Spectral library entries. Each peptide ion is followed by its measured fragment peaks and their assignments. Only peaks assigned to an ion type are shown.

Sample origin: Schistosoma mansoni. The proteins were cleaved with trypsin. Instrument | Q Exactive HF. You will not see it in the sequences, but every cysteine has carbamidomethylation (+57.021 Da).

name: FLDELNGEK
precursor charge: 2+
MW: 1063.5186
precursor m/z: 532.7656
84.045/45 (Imm-E-H2O)
84.081/99 (Imm-K-NH3)
86.097/586 (Imm-L/I)
87.056/13 (Imm-N)
120.081/999 (Imm-F)
129.102/114 (y1-H2O)
130.086/36 (y1-NH3)
147.113/71 (y1)
172.071/13 (int(NG))
201.123/52 (int(LD-CO))
217.082/22 (int(DE-CO))
229.118/26 (int(LD))
233.165/395 (a2)
245.077/72 (int(DE))
258.144/23 (y2-H2O)
261.160/14 (b2)
333.177/76 (y3)
358.159/18 (int(LDE))
430.194/23 (y4-NH3)
447.220/92 (y4)
560.303/71 (y5)
671.333/18 (y6-H2O)
689.345/110 (y6)
787.347/35 (y7-NH3)
804.373/474 (y7)
917.457/91 (y8)
P(correct): 99%

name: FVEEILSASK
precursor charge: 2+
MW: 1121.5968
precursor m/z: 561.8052
84.045/48 (Imm-E-H2O)
84.081/222 (Imm-K-NH3)
86.097/850 (Imm-L/I)
120.081/999 (Imm-F)
129.102/484 (y1-H2O)
130.086/46 (y1-NH3)
147.113/138 (y1)
159.076/28 (int(SA))
173.128/299 (int(LS-CO))
199.180/47 (int(IL-CO))
201.123/148 (int(LS))
219.149/641 (a2)
227.175/29 (int(IL))
229.118/58 (int(VE))
234.144/80 (y2)
247.144/119 (b2)
259.091/36 (int(EE))
305.182/77 (y3)
372.176/108 (int(EEI))
392.212/258 (y4)
505.299/146 (y5)
618.384/111 (y6)
747.426/147 (y7)
858.451/45 (y8-H2O)
876.465/604 (y8)
975.536/50 (y9)
P(correct): 99%

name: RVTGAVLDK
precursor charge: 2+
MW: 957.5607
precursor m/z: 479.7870
72.081/279 (Imm-V)
84.081/403 (Imm-K-NH3)
86.097/999 (Imm-L/I)
88.039/27 (Imm-D)
101.108/17 (Imm-K)
129.102/301 (y1-H2O)
130.086/275 (y1-NH3)
147.113/388 (y1)
244.129/71 (y2-H2O)
245.113/26 (y2-NH3)
262.139/347 (y2)
375.224/77 (y3)
457.288/63 (a5)
468.256/22 (b5-NH3)
485.282/435 (b5)
556.355/502 (a6)
567.319/89 (b6-NH3)
584.350/899 (b6)
669.439/515 (a7)
697.434/395 (b7)
795.438/81 (b8-NH3)
812.463/560 (b8)
958.565/479 (parent)
P(correct): 99%